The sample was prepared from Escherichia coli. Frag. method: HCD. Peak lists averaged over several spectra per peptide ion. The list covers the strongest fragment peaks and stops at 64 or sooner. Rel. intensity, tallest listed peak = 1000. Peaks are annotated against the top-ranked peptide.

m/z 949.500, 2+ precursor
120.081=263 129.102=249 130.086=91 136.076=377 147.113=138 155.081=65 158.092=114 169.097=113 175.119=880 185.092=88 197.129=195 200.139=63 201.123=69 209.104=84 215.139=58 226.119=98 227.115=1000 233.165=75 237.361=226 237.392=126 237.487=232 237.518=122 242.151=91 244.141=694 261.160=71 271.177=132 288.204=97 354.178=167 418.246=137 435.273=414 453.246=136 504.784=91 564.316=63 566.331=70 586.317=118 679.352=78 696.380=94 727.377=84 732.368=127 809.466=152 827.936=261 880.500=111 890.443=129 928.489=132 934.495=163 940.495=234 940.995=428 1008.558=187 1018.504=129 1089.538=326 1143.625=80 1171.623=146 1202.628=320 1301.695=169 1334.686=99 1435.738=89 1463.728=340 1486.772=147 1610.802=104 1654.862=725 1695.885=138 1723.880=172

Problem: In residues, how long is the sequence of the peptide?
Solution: 16 residues in total.

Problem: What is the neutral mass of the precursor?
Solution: 1896.985 Da, found by subtracting 1.00728 from the m/z and multiplying the difference by 2.

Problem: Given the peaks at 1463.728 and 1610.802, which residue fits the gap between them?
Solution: The spacing of 147.074 matches phenylalanine (F), whose residue mass is 147.068.

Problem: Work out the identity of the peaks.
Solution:
175.119 → y1 +R
288.204 → y2 +L
435.273 → y3 +F
564.316 → y4 +E
727.377 → y5 +Y
890.443 → y6 +Y
1018.504 → y7 +Q
1089.538 → y8 +A
1202.628 → y9 +I
1301.695 → y10 +V
1486.772 → y12 +GQ
1654.862 → y14 +PA
827.936 → y14^2
244.141 → b2 +SR
696.380 → b7
809.466 → b8 +I
880.500 → b9 +A
1008.558 → b10 +Q
504.784 → b10^2
1171.623 → b11 +Y
586.317 → b11^2
1334.686 → b12 +Y
1463.728 → b13 +E
732.368 → b13^2
1610.802 → b14 +F
1723.880 → b15 +L
158.092 → y1-NH3
271.177 → y2-NH3
418.246 → y3-NH3
227.115 → b2-NH3
679.352 → b7-NH3
1143.625 → a11
1435.738 → a13
1695.885 → a15
940.495 → parent-H2O^2
940.995 → parent-NH3^2
169.097 → int(PA)
226.119 → int(PAG)
233.165 → int(FL-CO)
261.160 → int(FL)
354.178 → int(PAGQ)
453.246 → int(PAGQV)
566.331 → int(PAGQVI)
120.081 → immonium F
136.076 → immonium Y

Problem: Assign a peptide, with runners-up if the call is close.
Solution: SRPAGQVIAQYYEFLR [0.99]

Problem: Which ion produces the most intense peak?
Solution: The peak at m/z 227.115 is assigned to b2-NH3, which represents the first 2 residues (SR), charge 1+ after loss of ammonia.

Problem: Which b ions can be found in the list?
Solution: b2, b7, b8, b9, b10, b11, b12, b13, b14 and b15.

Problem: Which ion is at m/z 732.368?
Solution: Identity of m/z 732.368: b13^2 - the first 13 residues (SRPAGQVIAQYYE), charge 2+.